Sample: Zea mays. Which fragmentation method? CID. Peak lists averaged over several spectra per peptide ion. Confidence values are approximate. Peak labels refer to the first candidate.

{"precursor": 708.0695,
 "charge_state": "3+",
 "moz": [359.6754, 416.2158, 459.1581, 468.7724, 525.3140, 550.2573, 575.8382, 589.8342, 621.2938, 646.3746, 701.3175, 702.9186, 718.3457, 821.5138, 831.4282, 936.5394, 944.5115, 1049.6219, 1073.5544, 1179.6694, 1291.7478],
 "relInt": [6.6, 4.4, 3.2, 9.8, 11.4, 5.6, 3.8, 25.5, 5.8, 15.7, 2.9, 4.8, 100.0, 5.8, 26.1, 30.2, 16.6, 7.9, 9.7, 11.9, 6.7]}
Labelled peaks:
| m/z | ion |
|---|---|
| 621.2938 | y5 |
| 718.3457 | y6 |
| 359.6754 | y6++ |
| 831.4282 | y7 |
| 416.2158 | y7++ |
| 944.5115 | y8 |
| 1073.5544 | y9 |
| 821.5138 | b7 |
| 936.5394 | b8 |
| 468.7724 | b8++ |
| 1049.6219 | b9 |
| 525.3140 | b9++ |
| 589.8342 | b10++ |
| 1291.7478 | b11 |
| 646.3746 | b11++ |
| 702.9186 | b12++ |
| 701.3175 | y6-NH3 |
| 459.1581 | internal PC[Carbamidomethyl]SN |
Proposed peptide: LLRPLDIDIEILPC[Carbamidomethyl]SNLK - 0.90
PTMs: carbamidomethylation on C14
Formula: C95H164N24O28S
Calculated mass: 2121.1868 Da
Matched intensity: 93%
Bonds covered: 7 of 17